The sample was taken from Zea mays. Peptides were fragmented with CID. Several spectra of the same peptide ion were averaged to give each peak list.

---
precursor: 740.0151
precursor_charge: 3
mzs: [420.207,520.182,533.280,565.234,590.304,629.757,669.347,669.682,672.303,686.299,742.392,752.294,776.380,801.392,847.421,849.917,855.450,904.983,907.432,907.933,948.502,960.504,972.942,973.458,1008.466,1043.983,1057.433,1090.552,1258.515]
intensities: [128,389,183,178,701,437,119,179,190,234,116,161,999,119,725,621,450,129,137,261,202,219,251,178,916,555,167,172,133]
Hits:
  MAAMDPHEFVELAWGLADSK - confident, 99%
Matched intensity: 80%
Bonds covered: 13 of 19
Species: Zea mays
Order not shown by the fragments: H7-V10, A17-K20
Matched peaks:
mz,ion
420.207,y4
520.182,b5
533.280,y5
565.234,b10²⁺
590.304,y6
629.757,b11²⁺
686.299,b12²⁺
776.380,y7
801.392,y14²⁺
847.421,y8
849.917,y15²⁺
907.432,y16²⁺
907.933,y16²⁺ 13C
960.504,y9
972.942,y17²⁺
973.458,y17²⁺ 13C
1008.466,y18²⁺
1043.983,y19²⁺
1258.515,b11